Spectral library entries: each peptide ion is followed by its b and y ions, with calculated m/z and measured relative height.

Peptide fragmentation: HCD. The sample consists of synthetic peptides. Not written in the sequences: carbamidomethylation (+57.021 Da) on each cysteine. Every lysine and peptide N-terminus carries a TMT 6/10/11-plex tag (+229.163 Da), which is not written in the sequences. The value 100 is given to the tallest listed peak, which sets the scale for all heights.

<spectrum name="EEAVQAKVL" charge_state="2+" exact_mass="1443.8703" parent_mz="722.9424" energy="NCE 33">
<mz_values>231.170 359.213 488.255 559.292 588.428 607.861 657.395 658.361 659.465 786.419 787.524 857.457 886.592 957.629 1086.672</mz_values>
<intensity_values>2 29 33 27 15 97 100 30 21 19 22 11 11 14 11</intensity_values>
<ann>"y2" "b1" "b2" "b3" "y3" "b7++" "b8++" "b4" "y4" "b5" "y5" "b6" "y6" "y7" "y8"</ann>
</spectrum>

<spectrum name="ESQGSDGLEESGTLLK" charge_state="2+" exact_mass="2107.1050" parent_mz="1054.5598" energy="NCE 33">
<mz_values>359.213 376.276 446.245 489.360 574.303 602.444 631.325 703.492 718.357 760.513 833.384 847.545 890.405 976.588 1003.489 1105.630 1132.532 1218.714 1261.575 1275.736 1348.607 1390.763 1405.628 1477.795 1506.676 1534.816 1619.760 1662.875 1732.844 1749.907</mz_values>
<intensity_values>49 100 24 46 31 22 16 9 11 21 100 29 14 19 18 15 20 4 17 55 5 6 4 4 7 9 7 1 8 6</intensity_values>
<ann>"b1" "y1" "b2" "y2" "b3" "y3" "b4" "y4" "b5" "y5" "b6" "y6" "b7" "y7" "b8" "y8" "b9" "y9" "b10" "y10" "b11" "y11" "b12" "y12" "b13" "y13" "b14" "y14" "b15" "y15"</ann>
</spectrum>

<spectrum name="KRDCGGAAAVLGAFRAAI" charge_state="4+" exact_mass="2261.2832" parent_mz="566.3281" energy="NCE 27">
<mz_values>132.102 324.695 353.206 409.748 425.573 429.782 430.277 449.252 482.275 509.797 519.969 538.977 577.346 637.856 648.383 663.712 673.374 687.391 705.404 711.070 722.908 779.450 807.961 818.488 843.480 917.557</mz_values>
<intensity_values>3 2 3 10 2 2 3 35 35 2 14 10 11 7 12 3 79 3 70 9 100 7 3 23 2 2</intensity_values>
<ann>"y1" "y6++" "y7++" "y8++" "b8+++" "b3++" "y4" "b9+++" "b10+++" "b4++" "b11+++" "b12+++" "y5" "b8++" "y6" "b15+++" "b9++" "b16+++" "y7" "b17+++" "b10++" "b11++" "b12++" "y8" "b13++" "y9"</ann>
</spectrum>

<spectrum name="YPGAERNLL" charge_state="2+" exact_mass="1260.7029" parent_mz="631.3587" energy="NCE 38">
<mz_values>132.102 245.186 393.234 435.246 452.248 490.286 509.269 515.330 547.308 565.811 618.345 644.373 715.410 747.387 772.431 869.484</mz_values>
<intensity_values>2 4 90 3 19 2 16 15 9 8 24 1 3 16 7 100</intensity_values>
<ann>"y1" "y2" "b1" "y8++" "b6++" "b2" "b7++" "y4" "b3" "b8++" "b4" "y5" "y6" "b5" "y7" "y8"</ann>
</spectrum>

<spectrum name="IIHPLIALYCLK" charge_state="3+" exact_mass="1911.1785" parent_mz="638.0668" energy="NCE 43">
<mz_values>297.202 325.199 343.254 345.729 376.276 402.271 456.338 458.813 489.360 494.331 593.397 649.390 690.450 803.534 812.454 916.618 925.538 987.655 996.575 1109.659</mz_values>
<intensity_values>45 1 23 25 39 48 53 21 26 14 100 27 1 3 20 1 7 2 6 2</intensity_values>
<ann>"b3++" "y3++" "b1" "b4++" "y1" "b5++" "b2" "b6++" "y2" "b7++" "b3" "y3" "b4" "b5" "y4" "b6" "y5" "b7" "y6" "y7"</ann>
</spectrum>

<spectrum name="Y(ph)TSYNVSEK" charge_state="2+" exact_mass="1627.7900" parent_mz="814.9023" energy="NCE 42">
<mz_values>376.276 473.200 505.318 574.248 592.350 661.280 691.419 805.462 824.343 938.386 968.525 1037.454 1055.557 1156.605 1253.529</mz_values>
<intensity_values>100 83 34 30 85 27 28 26 18 74 10 15 9 11 6</intensity_values>
<ann>"y1" "b1" "y2" "b2" "y3" "b3" "y4" "y5" "b4" "b5" "y6" "b6" "y7" "y8" "b8"</ann>
</spectrum>

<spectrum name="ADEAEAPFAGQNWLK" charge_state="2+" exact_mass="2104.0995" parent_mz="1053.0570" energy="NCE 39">
<mz_values>301.207 376.276 416.234 489.360 545.277 616.314 675.439 745.357 789.482 816.394 913.446 917.541 974.562 1045.599 1060.515 1131.552 1188.573 1192.668 1289.720 1316.632 1360.757 1430.675 1560.837</mz_values>
<intensity_values>17 67 68 38 46 40 22 100 19 79 8 4 18 13 14 13 5 5 29 5 6 6 3</intensity_values>
<ann>"b1" "y1" "b2" "y2" "b3" "b4" "y3" "b5" "y4" "b6" "b7" "y5" "y6" "y7" "b8" "b9" "b10" "y8" "y9" "b11" "y10" "b12" "y12"</ann>
</spectrum>

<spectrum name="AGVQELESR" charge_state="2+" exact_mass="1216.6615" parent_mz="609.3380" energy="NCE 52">
<mz_values>175.119 262.151 301.207 358.229 391.194 457.297 504.278 585.356 633.320 714.398 761.379 917.469</mz_values>
<intensity_values>83 100 40 90 6 92 17 67 4 37 3 3</intensity_values>
<ann>"y1" "y2" "b1" "b2" "y3" "b3" "y4" "b4" "y5" "b5" "y6" "y8"</ann>
</spectrum>

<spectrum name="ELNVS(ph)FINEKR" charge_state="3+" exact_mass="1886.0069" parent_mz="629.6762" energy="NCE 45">
<mz_values>175.119 266.692 331.213 359.213 388.235 472.297 518.311 532.377 586.340 661.419 685.408 775.462 888.546</mz_values>
<intensity_values>100 46 49 87 8 43 7 15 78 3 16 6 5</intensity_values>
<ann>"y1" "y2++" "y3++" "b1" "y4++" "b2" "y6++" "y2" "b3" "y3" "b4" "y4" "y5"</ann>
</spectrum>

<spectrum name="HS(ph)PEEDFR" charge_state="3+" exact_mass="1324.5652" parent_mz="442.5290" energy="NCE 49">
<mz_values>175.119 184.118 322.187 367.229 437.214 566.257 695.299</mz_values>
<intensity_values>58 18 100 16 5 3 3</intensity_values>
<ann>"y1" "b1++" "y2" "b1" "y3" "y4" "y5"</ann>
</spectrum>

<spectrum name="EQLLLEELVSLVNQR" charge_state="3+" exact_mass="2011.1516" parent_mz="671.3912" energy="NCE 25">
<mz_values>175.119 303.178 358.706 408.240 417.220 464.782 487.271 516.289 529.304 600.355 629.373 713.440 716.405 815.473 826.524 928.557 955.566 1057.600 1084.609 1186.643 1197.693 1296.761 1299.727</mz_values>
<intensity_values>4 5 1 4 31 1 2 53 1 20 31 44 100 51 36 12 17 7 50 4 13 2 1</intensity_values>
<ann>"y1" "y2" "y6++" "y7++" "y3" "y8++" "b2" "y4" "y9++" "b3" "y5" "b4" "y6" "y7" "b5" "y8" "b6" "y9" "b7" "y10" "b8" "b9" "y11"</ann>
</spectrum>

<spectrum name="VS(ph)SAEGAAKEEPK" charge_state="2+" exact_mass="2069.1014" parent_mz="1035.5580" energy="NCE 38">
<mz_values>329.239 376.276 473.328 496.237 580.358 583.269 602.371 615.877 644.387 654.306 708.909 731.414 744.427 783.349 787.943 911.407 1088.672 1159.709 1230.746 1287.767 1416.810 1487.847 1574.879</mz_values>
<intensity_values>30 11 100 3 3 1 15 2 9 2 2 9 1 4 6 2 6 4 1 7 2 2 1</intensity_values>
<ann>"b1" "y1" "y2" "b2" "y6++" "b3" "y3" "y7++" "y8++" "b4" "y9++" "y4" "y10++" "b5" "y11++" "b7" "y5" "y6" "y7" "y8" "y9" "y10" "y11"</ann>
</spectrum>